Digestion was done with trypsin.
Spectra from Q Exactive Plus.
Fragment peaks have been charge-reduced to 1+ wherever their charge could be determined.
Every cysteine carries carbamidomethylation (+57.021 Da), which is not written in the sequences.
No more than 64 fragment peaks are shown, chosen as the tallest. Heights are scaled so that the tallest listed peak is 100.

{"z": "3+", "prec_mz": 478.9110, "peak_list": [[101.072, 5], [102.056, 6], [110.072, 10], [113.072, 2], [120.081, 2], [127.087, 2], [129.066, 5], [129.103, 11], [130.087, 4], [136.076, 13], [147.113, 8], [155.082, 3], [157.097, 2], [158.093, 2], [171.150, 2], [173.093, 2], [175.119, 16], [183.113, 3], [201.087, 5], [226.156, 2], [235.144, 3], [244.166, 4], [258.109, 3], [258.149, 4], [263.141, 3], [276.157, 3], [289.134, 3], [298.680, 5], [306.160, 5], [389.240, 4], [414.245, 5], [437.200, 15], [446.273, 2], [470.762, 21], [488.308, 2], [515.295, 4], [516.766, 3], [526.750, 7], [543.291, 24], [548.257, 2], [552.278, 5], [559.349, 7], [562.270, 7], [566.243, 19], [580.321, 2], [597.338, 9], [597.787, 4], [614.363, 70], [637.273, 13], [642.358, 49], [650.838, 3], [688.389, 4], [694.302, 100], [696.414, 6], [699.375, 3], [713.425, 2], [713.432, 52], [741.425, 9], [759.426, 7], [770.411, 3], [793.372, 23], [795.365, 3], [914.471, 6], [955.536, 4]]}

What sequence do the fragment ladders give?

The uncharged mass of the precursor at m/z 478.9110 (3+) is 1433.711 Da.

y ladder, read from the C-terminal end, beginning with water plus a proton (19.018):
y1 175.119: +156.101 = R
y2 306.160: +131.041 = M
y3 437.200: +131.040 = M
y4 566.243: +129.043 = E
y5 637.273: +71.030 = A
y6 694.302: +57.029 = G
y7 793.372: +99.070 = V
What remains between the final y ion and the whole peptide (MH+)? 641.35 = an open gap

b series read N-terminus first; origin at a proton (1.007):
b(n) 414.245: +413.238 = an open gap
b(n) 543.291: +129.046 = E
b(n) 642.358: +99.067 = V
b(n) 741.425: +99.067 = V

Reading, N- to C-terminus: <413.238>EVVGAEMMR (unresolved stretches are given as masses).

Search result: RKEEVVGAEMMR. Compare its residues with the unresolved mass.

- RKE: calculated 413.239, observed 413.238
Its calculated mass is 1433.712 Da, and the precursor gives 1433.711.

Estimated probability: 0.99
Ions assigned: GA-CO internal = 101.072, imm. E = 102.056, GA internal = 129.066, VG-CO internal = 129.103, VG internal = 157.097, y1-NH3 = 158.093, AE-CO internal = 173.093, y1 = 175.119, AE internal = 201.087, GAE internal = 258.109, b4-H2O(2+) = 263.141, y2-NH3 = 289.134, y2 = 306.160, b3 = 414.245, y3 = 437.200, a4 = 515.295, b4 = 543.291, y4 = 566.243, a5 = 614.363, y5 = 637.273, b5 = 642.358, y6 = 694.302, a6 = 713.432, b6 = 741.425, y7 = 793.372